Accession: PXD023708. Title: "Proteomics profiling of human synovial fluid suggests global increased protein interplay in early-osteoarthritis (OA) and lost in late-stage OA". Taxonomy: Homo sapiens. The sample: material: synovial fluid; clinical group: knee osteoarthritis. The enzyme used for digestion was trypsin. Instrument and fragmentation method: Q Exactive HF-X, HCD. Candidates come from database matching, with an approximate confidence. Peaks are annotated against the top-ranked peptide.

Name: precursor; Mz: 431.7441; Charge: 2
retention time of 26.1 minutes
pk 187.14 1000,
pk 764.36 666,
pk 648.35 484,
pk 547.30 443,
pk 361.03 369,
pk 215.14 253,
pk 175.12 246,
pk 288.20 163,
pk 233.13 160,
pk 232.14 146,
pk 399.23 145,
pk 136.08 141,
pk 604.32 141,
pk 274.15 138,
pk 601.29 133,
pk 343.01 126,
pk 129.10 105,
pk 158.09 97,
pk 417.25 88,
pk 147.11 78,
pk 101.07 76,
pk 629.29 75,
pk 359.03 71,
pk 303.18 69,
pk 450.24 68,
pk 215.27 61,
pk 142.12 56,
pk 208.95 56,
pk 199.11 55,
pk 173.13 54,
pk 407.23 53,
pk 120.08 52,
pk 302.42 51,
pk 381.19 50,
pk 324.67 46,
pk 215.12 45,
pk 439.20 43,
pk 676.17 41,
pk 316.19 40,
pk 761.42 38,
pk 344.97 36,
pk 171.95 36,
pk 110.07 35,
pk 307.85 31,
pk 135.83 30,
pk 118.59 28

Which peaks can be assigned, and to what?
175.12 y1; 303.18 y2; 450.24 y3; 547.30 y4; 274.15 y4 2+; 648.35 y5; 324.67 y5 2+; 761.42 y6; 215.14 b2; 316.19 b3; 158.09 y1-NH3; 187.14 a2; 199.11 TP internal; 101.07 imm Q; 120.08 imm F

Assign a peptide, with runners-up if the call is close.
TITPFQR 0.99